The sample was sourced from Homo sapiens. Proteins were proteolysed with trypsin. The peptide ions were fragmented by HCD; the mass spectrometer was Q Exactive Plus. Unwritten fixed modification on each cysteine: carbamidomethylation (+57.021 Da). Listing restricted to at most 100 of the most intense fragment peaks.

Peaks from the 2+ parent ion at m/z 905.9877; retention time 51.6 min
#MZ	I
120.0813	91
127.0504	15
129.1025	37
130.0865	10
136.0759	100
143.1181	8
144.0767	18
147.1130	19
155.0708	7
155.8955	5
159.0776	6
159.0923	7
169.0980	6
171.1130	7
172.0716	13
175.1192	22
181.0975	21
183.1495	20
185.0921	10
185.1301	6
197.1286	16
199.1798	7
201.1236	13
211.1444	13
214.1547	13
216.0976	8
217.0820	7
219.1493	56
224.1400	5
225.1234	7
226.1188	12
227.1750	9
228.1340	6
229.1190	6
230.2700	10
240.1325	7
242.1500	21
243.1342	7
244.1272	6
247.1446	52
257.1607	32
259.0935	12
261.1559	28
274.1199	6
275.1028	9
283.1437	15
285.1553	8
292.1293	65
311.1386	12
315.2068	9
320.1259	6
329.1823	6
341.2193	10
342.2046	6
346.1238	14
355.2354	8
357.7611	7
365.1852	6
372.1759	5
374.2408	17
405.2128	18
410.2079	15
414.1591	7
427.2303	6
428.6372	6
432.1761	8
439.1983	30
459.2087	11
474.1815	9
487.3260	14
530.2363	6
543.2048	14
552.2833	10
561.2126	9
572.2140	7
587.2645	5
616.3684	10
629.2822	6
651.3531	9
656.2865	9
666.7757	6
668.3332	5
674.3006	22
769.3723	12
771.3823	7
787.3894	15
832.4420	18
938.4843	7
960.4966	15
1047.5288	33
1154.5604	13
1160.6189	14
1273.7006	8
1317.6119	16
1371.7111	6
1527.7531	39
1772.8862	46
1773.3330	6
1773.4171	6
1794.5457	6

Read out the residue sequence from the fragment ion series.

The uncharged mass of the precursor at m/z 905.9877 (2+) is 1809.961 Da.

y series read C-terminus first; origin at water plus a proton (19.018):
y1 147.1130: +128.0952 = K
y2 261.1559: +114.0429 = N
y3 374.2408: +113.0849 = L/I
y4 487.3260: +113.0852 = L/I
y5 616.3684: +129.0424 = E
y7 832.4420: +216.0736 = a gap that could be D + T, or E + S
y(n) 960.4966: +128.0546 = a gap that could be Q, or A + G
y(n) 1047.5288: +87.0322 = S
y(n) 1160.6189: +113.0901 = L/I
y(n) 1273.7006: +113.0817 = L/I
Last y ion to whole peptide (MH+): 537.27 = residues not identified by this step

For the b series, read from the N-terminus and start from a proton (1.007):
b2 247.1446: +246.1373 = a gap that could be F + V
b3 410.2079: +163.0633 = Y
b5 651.3531: +241.1452 = a gap that could be L/I + Q

From b 410.2079, y 1273.7006 and the neutral mass: 128.07 = Q

Partial sequence: <246.1373>YQLLS<128.0546><216.0736>ELLNK. Mass does not tell L from I, so L stands for either.

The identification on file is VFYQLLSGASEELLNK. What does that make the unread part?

246.1373 = VF (calculated 246.137)
128.0546 = GA (calculated 128.059)
216.0736 = SE (calculated 216.075)
The whole peptide comes to 1809.951 Da, against 1809.961 measured.

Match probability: 0.99
Identified fragments: 120.0813 Imm-F, 129.1025 y1-H2O, 130.0865 y1-NH3, 136.0759 Imm-Y, 147.1130 y1, 216.0976 int(SGA), 219.1493 a2, 244.1272 y2-NH3, 247.1446 b2, 261.1559 y2, 329.1823 int(LSGA), 341.2193 int(LLN), 346.1238 int(SEE), 355.2354 int(QLL), 372.1759 int(EEL), 374.2408 y3, 405.2128 int(YQL), 410.2079 b3, 439.1983 int(FYQ), 459.2087 int(SEEL), 487.3260 y4, 552.2833 int(FYQL), 616.3684 y5, 651.3531 b5, 832.4420 y7, 960.4966 y9, 1047.5288 y10, 1160.6189 y11, 1273.7006 y12